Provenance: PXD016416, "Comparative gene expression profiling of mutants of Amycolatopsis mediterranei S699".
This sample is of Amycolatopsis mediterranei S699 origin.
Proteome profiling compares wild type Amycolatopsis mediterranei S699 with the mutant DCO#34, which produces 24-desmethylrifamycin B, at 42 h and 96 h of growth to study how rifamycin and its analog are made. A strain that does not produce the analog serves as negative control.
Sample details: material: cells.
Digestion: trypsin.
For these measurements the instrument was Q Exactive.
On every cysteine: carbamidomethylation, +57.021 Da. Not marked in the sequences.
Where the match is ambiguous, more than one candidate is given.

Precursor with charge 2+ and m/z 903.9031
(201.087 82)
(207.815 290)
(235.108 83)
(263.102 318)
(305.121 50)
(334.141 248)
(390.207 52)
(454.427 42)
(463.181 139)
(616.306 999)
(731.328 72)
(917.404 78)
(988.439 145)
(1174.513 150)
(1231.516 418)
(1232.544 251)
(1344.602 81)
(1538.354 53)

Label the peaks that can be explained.
y3 = 390.21; y5 = 616.31; y6 = 731.33; y7 = 917.40; y8 = 988.44; y10 = 1174.51; y11 = 1231.52; y12 = 1344.60; b2 = 263.10; b3 = 334.14; b4 = 463.18; a2 = 235.11; internal AE = 201.09

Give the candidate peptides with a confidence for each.
DFAELGGEAWDPEQSR
Probability: 99%

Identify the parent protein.
Fatty acid desaturase (RAM_20980, A0A9R0NXX3), residues 44 to 59.